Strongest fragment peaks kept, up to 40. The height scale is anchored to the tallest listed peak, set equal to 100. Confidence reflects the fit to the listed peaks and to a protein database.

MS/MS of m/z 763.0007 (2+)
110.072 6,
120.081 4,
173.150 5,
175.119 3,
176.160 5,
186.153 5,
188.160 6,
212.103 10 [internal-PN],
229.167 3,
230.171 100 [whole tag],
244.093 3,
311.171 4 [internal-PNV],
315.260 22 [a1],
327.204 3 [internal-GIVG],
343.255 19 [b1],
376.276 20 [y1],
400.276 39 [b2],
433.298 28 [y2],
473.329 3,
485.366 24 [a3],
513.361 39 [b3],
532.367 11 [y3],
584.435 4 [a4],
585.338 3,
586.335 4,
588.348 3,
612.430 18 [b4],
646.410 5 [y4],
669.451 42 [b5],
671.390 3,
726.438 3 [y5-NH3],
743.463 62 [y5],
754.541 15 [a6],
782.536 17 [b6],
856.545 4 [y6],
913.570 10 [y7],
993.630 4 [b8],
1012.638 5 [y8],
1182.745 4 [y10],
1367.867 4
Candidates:
1. (tmt)-IGIVGLPNVGK(tmt) - 99%
PTMs: a TMT 6/10/11-plex tag on the N-terminus and a TMT 6/10/11-plex tag on K11 | Monoisotopic mass: 1523.9805 Da | Error: +4.2 ppm | Share of listed intensity explained: 90% | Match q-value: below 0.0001 | Protein: Obg-like ATPase 1 (Ola1, Q9CZ30)

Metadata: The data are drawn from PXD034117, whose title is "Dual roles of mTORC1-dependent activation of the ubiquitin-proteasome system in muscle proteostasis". The sample material stems from Mus musculus. The sample: material: skeletal muscle. The protease used was trypsin. Data acquired on Q Exactive HF.